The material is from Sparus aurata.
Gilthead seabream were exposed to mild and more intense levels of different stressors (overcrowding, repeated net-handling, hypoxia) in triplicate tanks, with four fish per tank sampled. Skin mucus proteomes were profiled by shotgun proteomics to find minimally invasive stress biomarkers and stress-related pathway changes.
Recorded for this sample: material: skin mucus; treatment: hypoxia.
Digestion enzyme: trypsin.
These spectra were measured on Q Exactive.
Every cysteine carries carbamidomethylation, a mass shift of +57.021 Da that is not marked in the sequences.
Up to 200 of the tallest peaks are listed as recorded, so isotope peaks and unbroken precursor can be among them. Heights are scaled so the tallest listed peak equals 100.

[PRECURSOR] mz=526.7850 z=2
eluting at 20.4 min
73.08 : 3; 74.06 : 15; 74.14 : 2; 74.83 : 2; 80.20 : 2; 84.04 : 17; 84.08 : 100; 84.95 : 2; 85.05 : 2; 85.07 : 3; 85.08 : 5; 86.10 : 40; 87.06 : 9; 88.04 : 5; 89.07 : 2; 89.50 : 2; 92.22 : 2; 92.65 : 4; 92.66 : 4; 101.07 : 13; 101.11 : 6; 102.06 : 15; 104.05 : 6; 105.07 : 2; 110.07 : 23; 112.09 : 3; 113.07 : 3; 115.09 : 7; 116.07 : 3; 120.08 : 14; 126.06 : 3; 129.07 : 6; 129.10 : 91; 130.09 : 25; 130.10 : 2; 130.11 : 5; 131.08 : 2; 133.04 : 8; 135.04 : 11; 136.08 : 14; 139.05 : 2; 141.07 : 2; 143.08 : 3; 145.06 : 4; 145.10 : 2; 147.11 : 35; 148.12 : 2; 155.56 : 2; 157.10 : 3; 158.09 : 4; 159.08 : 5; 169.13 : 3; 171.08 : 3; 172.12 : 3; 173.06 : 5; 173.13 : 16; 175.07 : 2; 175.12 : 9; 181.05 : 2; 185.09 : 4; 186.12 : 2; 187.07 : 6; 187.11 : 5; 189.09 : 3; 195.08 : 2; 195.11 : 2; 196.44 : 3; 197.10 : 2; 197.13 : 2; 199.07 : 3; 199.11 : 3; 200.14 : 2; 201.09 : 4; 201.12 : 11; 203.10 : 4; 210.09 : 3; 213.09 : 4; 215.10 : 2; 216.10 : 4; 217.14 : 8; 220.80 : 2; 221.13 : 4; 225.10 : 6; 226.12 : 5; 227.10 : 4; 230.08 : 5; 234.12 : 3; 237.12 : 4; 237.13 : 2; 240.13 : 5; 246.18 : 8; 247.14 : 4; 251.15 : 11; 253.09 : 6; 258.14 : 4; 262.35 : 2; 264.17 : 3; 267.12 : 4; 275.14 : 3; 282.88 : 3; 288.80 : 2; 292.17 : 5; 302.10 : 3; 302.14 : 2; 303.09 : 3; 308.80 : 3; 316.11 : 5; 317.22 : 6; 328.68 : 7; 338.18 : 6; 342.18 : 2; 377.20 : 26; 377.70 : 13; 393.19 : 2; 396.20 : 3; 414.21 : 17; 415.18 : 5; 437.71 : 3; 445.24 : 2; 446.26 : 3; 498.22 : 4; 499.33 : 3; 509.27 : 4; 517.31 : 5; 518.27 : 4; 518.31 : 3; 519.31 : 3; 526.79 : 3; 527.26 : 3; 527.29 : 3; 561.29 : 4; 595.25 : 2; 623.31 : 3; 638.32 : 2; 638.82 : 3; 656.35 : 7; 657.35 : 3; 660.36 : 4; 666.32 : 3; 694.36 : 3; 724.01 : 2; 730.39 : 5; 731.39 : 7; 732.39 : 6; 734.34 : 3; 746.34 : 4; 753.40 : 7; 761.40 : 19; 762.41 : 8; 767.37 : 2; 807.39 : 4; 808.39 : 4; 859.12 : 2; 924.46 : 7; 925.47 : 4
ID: KYTVDEAVK
Chance of being right: 99%
Chemical formula: C47H77N11O16 | Calculated mass: 1051.5550 Da | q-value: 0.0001 | Protein match: Plectin b (LOC115567390, A0A671WSJ2) | Location: 3119-3127
Fragment assignments:
147.11 → y1
246.18 → y2
317.22 → y3
446.26 → y4
561.29 → y5
660.36 → y6
761.40 → y7
924.46 → y8
292.17 → b2
807.39 → b7
129.10 → y1-18
130.09 → y1-17
275.14 → b2-17
101.11 → a1
264.17 → a2
518.27 → prec-17^2
526.79 → prec^2
74.06 → imm T
84.04 → imm E-18
84.08 → imm K-17
88.04 → imm D
102.06 → imm E
136.08 → imm Y
85.05 → imm E-18 iso1
130.11 → y1-18 iso1
148.12 → y1 iso1
527.29 → prec^2 iso1
762.41 → y7 iso1
808.39 → b7 iso1
925.47 → y8 iso1